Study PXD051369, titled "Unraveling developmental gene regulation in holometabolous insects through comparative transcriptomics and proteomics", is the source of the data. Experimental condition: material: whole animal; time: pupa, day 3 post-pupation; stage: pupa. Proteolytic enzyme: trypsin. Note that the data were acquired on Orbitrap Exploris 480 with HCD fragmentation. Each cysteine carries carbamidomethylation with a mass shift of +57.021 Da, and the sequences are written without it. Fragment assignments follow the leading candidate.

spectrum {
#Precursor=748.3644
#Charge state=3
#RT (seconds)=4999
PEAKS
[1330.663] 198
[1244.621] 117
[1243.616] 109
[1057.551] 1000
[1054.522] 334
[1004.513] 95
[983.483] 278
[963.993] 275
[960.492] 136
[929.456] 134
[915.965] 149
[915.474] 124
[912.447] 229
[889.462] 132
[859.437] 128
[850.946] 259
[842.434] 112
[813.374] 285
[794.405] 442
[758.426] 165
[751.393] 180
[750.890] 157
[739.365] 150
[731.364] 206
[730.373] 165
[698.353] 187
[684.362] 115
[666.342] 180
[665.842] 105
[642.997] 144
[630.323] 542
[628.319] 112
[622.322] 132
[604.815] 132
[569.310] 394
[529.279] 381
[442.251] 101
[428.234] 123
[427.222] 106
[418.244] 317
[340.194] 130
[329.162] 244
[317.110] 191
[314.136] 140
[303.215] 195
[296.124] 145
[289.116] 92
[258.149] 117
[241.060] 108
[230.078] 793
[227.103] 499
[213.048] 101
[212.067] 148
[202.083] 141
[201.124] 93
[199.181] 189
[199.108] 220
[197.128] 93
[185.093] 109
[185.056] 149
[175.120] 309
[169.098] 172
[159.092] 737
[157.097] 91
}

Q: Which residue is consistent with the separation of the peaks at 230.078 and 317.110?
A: The gap comes to 87.032. The residue that fits is serine (S), residue mass 87.032.

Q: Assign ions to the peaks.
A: {"int SP-CO": 157.097, "imm. W": 159.092, "int PA": 169.098, "int SP": 185.093, "int PE-CO": 199.108, "int LS": 201.124, "a2": 202.083, "b2-H2O": 212.067, "int PE": 227.103, "b2": 230.078, "a3": 289.116, "int SPE-H2O": 296.124, "y2": 303.215, "int SPE": 314.136, "b3": 317.110, "y3": 418.244, "int SPEL": 427.222, "int PAMK": 428.234, "y9++": 529.279, "y10++": 622.322, "y5": 630.323, "y17+++": 642.997, "y11++": 665.842, "y13++": 750.890, "y13++ isotope": 751.393, "y6": 758.426, "y14++": 794.405, "y15-NH3++": 842.434, "y15++": 850.946, "y7": 889.462, "y16++": 915.474, "y8": 960.492, "y17++": 963.993, "y9": 1057.551, "y11": 1330.663}

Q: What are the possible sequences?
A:
1. DNSPELSGLSWPAMKPDDRK | secure, 99%